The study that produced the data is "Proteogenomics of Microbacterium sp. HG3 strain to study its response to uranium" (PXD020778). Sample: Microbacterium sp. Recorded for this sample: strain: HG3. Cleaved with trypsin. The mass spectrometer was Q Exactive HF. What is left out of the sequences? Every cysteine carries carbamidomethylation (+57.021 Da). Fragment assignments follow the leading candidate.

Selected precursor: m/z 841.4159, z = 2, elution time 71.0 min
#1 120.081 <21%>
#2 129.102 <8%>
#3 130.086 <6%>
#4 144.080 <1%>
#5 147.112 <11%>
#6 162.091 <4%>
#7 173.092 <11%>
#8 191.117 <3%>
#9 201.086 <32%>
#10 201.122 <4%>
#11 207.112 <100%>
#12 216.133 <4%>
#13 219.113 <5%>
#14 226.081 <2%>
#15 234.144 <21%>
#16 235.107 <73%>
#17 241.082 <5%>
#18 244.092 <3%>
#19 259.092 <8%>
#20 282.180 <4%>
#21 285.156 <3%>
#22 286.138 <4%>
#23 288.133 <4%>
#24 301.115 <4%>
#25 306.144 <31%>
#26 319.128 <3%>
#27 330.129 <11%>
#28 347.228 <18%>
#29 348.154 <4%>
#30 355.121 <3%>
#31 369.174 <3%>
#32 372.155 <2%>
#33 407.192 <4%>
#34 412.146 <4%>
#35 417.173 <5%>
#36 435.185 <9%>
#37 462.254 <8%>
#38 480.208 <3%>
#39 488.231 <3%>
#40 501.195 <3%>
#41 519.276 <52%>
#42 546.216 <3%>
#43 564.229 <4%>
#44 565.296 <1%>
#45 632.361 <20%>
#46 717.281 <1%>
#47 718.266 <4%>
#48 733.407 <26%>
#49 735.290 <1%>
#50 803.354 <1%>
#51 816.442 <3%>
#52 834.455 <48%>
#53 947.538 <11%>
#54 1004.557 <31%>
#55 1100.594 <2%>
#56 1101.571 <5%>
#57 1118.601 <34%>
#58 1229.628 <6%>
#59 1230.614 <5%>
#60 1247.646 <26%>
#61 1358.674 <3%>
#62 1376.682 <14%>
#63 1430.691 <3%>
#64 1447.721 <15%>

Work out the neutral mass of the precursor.
Using (m/z − 1.00728) × 2, the mass is 1680.817 Da.

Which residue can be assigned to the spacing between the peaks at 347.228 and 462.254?
The gap comes to 115.026. The residue that fits is aspartate (D), residue mass 115.027.

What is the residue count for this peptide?
The peptide is 16 residues long.

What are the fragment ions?
y1: 147.112
y2: 234.144
y3: 347.228
y4: 462.254
y5: 519.276
y6: 632.361
y7: 733.407
y8: 834.455
y9: 947.538
y10: 1004.557
y11: 1118.601
y12: 1247.646
y13: 1376.682
y14: 1447.721
b2: 235.107
b3: 306.144
b4: 435.185
b5: 564.229
b7: 735.290
y1-H2O: 129.102
y1-NH3: 130.086
y2-H2O: 216.133
y8-H2O: 816.442
y11-H2O: 1100.594
y11-NH3: 1101.571
y12-H2O: 1229.628
y12-NH3: 1230.614
y13-H2O: 1358.674
b3-H2O: 288.133
b4-H2O: 417.173
b5-H2O: 546.216
b7-H2O: 717.281
b7-NH3: 718.266
a2: 207.112
a4: 407.192
int(AE-CO): 173.092
int(FA-CO): 191.117
int(AE): 201.086
int(LS): 201.122
int(FA): 219.113
int(EN-H2O): 226.081
int(EE-H2O): 241.082
int(EN): 244.092
int(EE): 259.092
int(NGL): 285.156
int(IGD): 286.138
int(ENG): 301.115
int(AEE): 330.129
int(FAE): 348.154
imm F: 120.081

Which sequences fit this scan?
SFAEENGLTTIGDLSK (prob. 0.99)

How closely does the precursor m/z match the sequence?
With a calculated m/z of 841.4176, the error comes to -2.0 ppm.